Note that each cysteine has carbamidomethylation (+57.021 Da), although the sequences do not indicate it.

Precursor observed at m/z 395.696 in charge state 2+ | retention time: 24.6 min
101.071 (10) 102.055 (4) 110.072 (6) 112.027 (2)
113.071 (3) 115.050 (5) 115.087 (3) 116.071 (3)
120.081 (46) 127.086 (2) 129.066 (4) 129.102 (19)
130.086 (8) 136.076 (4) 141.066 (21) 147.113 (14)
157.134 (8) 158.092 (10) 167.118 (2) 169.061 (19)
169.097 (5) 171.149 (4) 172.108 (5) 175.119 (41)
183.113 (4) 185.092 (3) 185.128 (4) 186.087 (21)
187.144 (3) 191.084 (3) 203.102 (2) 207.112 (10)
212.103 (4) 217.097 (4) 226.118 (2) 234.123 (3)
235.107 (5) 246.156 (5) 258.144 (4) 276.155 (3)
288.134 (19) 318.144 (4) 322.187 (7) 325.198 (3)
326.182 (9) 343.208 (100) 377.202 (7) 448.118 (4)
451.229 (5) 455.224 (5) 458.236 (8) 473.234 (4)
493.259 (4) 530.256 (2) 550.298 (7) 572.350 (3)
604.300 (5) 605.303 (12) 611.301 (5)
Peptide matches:
#1 ANFDPAR - very strong
Calculated monoisotopic mass: 789.3770 Da; Share of listed intensity explained: 51%; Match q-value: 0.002; Observed mass: 789.377 Da; Order not shown by the fragments: A1-N2
Assigned peaks: 343.208 y3, 120.081 Imm-F, 175.119 y1, 186.087 b2, 169.061 b2-NH3, 605.303 y5, 158.092 a2, 326.182 y3-NH3, 458.236 y4, 169.097 int PA, 246.156 y2, 325.198 y3-H2O

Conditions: Derived from Synechococcus elongatus PCC 7942 = FACHB-805. Recorded for this sample: strain: PCC 7942; material: isolated thylakoid membranes; genotype: wild type; medium: BG11; treatment: growth light (40 µmol photons m-2 s-1); time: 14 days. Digested with trypsin. Acquisition instrument: Q Exactive.